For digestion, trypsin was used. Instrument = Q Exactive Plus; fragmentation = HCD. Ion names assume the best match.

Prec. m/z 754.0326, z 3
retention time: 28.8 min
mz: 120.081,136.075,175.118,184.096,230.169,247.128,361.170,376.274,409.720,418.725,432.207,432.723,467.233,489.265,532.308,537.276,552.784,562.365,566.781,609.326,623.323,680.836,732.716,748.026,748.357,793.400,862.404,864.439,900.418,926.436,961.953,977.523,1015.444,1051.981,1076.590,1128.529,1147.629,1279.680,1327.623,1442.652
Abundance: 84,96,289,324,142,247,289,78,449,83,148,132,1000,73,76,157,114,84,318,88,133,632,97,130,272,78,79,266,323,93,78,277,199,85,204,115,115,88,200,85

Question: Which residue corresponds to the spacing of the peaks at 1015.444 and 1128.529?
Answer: The residue matching the gap of 113.085 is leucine or isoleucine (L/I), residue mass 113.084.

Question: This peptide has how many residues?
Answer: The peptide is 17 residues long.

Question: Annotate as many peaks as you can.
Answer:
y1 175.12
y4 537.28
y7 900.42
y8 1015.44
y9 1128.53
y11 1327.62
y12 1442.65
b5 2+ 409.72
b6 2+ 467.23
b8 2+ 566.78
b9 2+ 623.32
b10 2+ 680.84
b13 2+ 862.40
b14 2+ 926.44
b15 2+ 961.95
b2-NH3 532.31
p-H2O 3+ 748.03
p-NH3 3+ 748.36
F immonium 120.08
Y immonium 136.08
whole tag 230.17

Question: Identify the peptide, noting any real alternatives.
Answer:
1. [+229.1629]-YRPGDDAQLDFSEQAYR, 99%

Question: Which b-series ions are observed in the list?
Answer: b5, b6, b8, b9, b10, b13, b14 and b15.